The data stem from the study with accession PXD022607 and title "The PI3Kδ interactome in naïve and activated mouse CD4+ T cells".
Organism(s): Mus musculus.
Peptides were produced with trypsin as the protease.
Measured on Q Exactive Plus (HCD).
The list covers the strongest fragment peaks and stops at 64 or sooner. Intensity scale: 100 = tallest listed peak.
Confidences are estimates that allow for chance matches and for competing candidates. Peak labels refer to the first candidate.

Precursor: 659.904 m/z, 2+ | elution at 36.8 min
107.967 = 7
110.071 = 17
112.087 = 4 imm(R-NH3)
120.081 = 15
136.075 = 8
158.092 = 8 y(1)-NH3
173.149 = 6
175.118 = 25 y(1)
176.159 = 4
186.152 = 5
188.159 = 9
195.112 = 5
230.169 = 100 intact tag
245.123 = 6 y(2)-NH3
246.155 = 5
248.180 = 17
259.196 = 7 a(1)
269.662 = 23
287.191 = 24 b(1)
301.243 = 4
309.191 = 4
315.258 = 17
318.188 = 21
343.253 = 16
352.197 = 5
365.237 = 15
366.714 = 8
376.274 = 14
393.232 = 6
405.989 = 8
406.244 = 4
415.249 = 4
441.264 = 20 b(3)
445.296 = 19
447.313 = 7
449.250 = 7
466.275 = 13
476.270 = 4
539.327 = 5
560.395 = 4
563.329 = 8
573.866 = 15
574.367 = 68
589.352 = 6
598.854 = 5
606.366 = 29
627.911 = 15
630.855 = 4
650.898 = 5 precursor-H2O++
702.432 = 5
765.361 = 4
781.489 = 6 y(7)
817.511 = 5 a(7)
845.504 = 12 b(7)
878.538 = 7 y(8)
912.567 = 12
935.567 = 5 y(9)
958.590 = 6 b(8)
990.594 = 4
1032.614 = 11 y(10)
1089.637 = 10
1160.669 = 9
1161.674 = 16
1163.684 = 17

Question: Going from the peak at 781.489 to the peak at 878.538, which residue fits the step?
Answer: Here the gap is 97.049, a match for proline (P) with its residue mass of 97.053.

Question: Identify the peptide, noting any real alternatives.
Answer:
  [+229.1629]-GPGPPPLLVSR (99%)

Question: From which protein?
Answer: Peroxisomal ATPase PEX6 (Pex6, Q99LC9), residues 68 to 78.

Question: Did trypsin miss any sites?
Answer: No, none.

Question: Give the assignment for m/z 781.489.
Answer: Peak m/z 781.489 -> y(7): the last 7 residues (PPLLVSR), charge 1+.